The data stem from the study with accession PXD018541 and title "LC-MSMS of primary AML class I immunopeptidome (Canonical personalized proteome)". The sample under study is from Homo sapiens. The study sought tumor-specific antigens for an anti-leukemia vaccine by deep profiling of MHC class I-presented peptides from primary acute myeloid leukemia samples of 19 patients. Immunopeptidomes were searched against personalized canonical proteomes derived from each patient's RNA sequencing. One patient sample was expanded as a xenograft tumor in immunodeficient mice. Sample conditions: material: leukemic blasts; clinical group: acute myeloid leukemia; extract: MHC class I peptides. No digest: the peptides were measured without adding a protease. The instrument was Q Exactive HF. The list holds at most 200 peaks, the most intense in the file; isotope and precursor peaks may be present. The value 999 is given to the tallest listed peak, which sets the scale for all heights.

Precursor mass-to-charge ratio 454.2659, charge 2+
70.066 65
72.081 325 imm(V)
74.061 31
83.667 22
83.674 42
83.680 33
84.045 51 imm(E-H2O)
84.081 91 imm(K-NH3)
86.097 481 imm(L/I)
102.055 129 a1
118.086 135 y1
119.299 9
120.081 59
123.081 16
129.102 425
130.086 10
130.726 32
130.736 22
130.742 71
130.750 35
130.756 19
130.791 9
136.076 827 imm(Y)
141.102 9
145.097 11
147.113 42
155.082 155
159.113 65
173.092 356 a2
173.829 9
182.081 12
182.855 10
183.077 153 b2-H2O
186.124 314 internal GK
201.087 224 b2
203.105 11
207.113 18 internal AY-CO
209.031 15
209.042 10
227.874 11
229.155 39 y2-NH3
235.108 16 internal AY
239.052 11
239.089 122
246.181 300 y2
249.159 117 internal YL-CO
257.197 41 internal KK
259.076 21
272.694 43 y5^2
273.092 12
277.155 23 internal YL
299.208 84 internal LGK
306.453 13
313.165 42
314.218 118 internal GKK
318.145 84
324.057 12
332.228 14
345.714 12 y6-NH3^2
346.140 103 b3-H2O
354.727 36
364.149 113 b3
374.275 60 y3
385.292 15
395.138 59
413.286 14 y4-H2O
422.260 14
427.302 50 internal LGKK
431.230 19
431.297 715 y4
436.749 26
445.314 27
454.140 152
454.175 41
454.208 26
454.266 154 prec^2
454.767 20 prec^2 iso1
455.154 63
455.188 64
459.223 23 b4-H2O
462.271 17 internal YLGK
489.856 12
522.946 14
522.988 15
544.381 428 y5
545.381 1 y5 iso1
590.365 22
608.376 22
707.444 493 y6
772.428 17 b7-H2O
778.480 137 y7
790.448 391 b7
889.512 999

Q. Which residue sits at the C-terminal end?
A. Valine (V).

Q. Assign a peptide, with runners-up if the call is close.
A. EAYLGKKV, 99%

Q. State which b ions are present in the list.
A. b2, b3 and b7.

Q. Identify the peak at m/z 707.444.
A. m/z 707.444 is y6: the last 6 residues (YLGKKV), charge 1+.

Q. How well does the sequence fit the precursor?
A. Against the calculated m/z of 454.2660, the error is -0.2 ppm.